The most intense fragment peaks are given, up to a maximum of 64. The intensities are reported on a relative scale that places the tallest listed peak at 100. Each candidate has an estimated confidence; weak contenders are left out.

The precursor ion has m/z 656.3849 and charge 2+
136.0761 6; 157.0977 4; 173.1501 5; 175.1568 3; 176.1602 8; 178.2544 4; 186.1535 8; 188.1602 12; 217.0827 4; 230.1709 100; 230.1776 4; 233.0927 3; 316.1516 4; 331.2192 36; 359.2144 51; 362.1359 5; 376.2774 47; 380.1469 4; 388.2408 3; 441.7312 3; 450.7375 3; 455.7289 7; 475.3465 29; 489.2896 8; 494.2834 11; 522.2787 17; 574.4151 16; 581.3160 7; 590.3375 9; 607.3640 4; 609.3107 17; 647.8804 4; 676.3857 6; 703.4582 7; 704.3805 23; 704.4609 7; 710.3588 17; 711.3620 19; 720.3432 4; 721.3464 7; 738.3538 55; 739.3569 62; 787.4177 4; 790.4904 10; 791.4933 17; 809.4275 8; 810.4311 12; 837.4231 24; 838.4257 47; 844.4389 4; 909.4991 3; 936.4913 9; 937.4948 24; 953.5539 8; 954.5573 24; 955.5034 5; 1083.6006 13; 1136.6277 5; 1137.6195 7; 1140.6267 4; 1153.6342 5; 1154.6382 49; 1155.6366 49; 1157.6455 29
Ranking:
#1 [TMT6plex]-EYSEVVK[TMT6plex]	99%
Modified residues: a TMT 6/10/11-plex tag on the N-terminus and a TMT 6/10/11-plex tag on K7 | Molecular formula: C54[13C]8H100N10[15N]2O18 | Theoretical neutral mass: 1310.7488 Da | Explained intensity: 48% | Backbone bonds with an ion: 6 of 6 | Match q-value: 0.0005 | Source protein: Peptide chain release factor 1 (prfA, B8FZ76) | Species: Desulfitobacterium hafniense
Ions assigned:
376.2774	y1
475.3465	y2
574.4151	y3
703.4582	y4
790.4904	y5
953.5539	y6
359.2144	b1
522.2787	b2
609.3107	b3
738.3538	b4
837.4231	b5
936.4913	b6
720.3432	b4-18
331.2192	a1
494.2834	a2
581.3160	a3
710.3588	a4
809.4275	a5
316.1516	internal-SEV
362.1359	internal-YSE-18
380.1469	internal-YSE
136.0761	imm. Y
230.1709	whole tag

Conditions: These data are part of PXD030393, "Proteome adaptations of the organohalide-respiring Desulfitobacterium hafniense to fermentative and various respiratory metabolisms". Species: Desulfitobacterium hafniense DCB-2. Conditions of this sample: strain: DCB-2; material: cells; extract: OFF-Gel peptide fraction; fraction: 02. Peptides were produced with trypsin as the protease. Spectra were recorded on Orbitrap Fusion Lumos using HCD fragmentation.